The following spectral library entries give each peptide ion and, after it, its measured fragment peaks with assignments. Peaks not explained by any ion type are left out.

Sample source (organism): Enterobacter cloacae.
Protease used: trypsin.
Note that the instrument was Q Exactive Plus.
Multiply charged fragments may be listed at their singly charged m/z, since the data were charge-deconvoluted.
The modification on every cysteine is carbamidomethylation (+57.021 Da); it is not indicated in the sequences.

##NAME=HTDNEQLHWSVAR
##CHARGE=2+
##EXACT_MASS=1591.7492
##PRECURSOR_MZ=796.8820
   Ion m/z        int assignment
  110.0719        235 immonium H
  175.1194         84         y1
  187.1085         27 internal SV
  211.1202         28         a2
  239.1143        128         b2
  246.1565         26         y2
  354.1432         32         b3
  432.2575         59         y4
  597.2292         24         b5
  618.3378         97         y5
  677.8312         18      y11++
  719.8394         17  y12-NH3++
  755.3961        125         y6
  838.3734         24         b7
  868.4793         31         y7
  975.4338         30         b8
  996.5458         30         y8
 1239.6252         67        y10
 1354.6523        159        y11
 1455.6979        213        y12
 1592.7643       1000     parent
$$$$
Match probability: 99%

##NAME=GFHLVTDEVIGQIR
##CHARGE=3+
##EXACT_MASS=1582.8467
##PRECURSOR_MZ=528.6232
   Ion m/z        int assignment
  110.0717        182 immonium H
  120.0811        296 immonium F
  158.0922         48     y1-NH3
  173.1287         64 internal VT-CO
  175.1191        232         y1
  186.0877         68 internal GQ
  201.1236         93 internal VT
  271.1762         51     y2-NH3
  342.1568        171         b3
  455.2425        220         b4
  473.2839       1000         y4
  554.3085        183         b5
  586.3679        884         y5
  685.4394         80         y6
  770.3799         89         b7
  871.4377         46         a8
  881.4235         50     b8-H2O
  899.4255        436         b8
  998.4963        116         b9
$$$$
Match probability: 99%

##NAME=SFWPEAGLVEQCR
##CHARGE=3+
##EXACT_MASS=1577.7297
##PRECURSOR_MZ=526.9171
   Ion m/z        int assignment
  120.0814        224 immonium F
  159.0922        658 immonium W
  175.1196        170         y1
  199.1084        115 internal PE-CO
  207.1135        414         a2
  227.1031        176 internal PE
  235.1080         83         b2
  298.1410        139 internal PEA
  318.1245         75     y2-NH3
  335.1500        104         y2
  355.1625         87 internal PEAG
  446.1846         59     y3-NH3
  463.2098        401         y3
  468.2471        109 internal PEAGL
  574.2361        123     y4-H2O
  592.2524       1000         y4
  691.3215        596         y5
  775.3420         71         b7
  804.4142         65         y6
  861.4316        181         y7
  932.4667        257         y8
 1061.5095        116         y9
 1158.5671        170        y10
$$$$
Match probability: 99%

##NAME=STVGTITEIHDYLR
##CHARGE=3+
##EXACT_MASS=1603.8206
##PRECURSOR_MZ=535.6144
   Ion m/z        int assignment
  136.0761        212 immonium Y
  161.0924        234         a2
  171.0768        123     b2-H2O
  175.1193        153         y1
  187.1444         91 internal TI-CO
  189.0874        253         b2
  215.1395        104 internal TI
  258.1450         87 internal TVG
  270.1460        142     b3-H2O
  288.2035         80         y2
  451.2674        155         y3
  566.2945        211         y4
  703.3536        511         y5
  816.4380        410         y6
  927.4719         74     y7-H2O
  945.4784        283         y7
 1046.5288       1000         y8
 1159.6138        236         y9
 1260.6608         98        y10
 1299.6735        211    y11-H2O
 1317.6823        393        y11
 1416.7479        113        y12
$$$$
Match probability: 99%